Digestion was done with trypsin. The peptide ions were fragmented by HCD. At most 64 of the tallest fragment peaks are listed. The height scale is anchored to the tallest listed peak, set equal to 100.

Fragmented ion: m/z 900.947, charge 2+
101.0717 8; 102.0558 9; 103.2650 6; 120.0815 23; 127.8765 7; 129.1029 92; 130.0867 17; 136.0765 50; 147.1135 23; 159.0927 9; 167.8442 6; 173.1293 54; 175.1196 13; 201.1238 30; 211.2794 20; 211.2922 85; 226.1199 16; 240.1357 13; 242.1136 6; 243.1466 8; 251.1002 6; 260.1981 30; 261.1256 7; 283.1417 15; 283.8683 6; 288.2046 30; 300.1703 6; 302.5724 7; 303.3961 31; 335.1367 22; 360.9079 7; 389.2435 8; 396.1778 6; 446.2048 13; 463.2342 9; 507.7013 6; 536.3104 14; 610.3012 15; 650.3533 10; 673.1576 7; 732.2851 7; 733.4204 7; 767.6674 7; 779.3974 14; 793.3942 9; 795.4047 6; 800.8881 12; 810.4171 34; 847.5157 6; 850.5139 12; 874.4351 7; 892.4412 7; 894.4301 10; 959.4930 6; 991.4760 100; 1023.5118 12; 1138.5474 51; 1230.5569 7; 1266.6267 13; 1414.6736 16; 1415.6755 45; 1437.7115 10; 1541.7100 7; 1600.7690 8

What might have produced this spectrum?
SIYGNKFPDENFELK
Certainty: very strong

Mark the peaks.
147.1135	y1
260.1981	y2
389.2435	y3
536.3104	y4
650.3533	y5
779.3974	y6
894.4301	y7
991.4760	y8
1138.5474	y9
1437.7115	y12
1600.7690	y13
800.8881	y13++
201.1238	b2
810.4171	b7
1541.7100	b13
129.1029	y1-H2O
130.0867	y1-NH3
793.3942	b7-NH3
173.1293	a2
892.4412	precursor-NH3++
243.1466	internal NK
300.1703	internal GNK
335.1367	internal YGN
463.2342	internal YGNK
732.2851	internal PDENFE
102.0558	Imm-E
120.0815	Imm-F
136.0765	Imm-Y

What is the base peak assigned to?
The signal at m/z 991.4760 corresponds to y8, namely the last 8 residues (PDENFELK), charge 1+.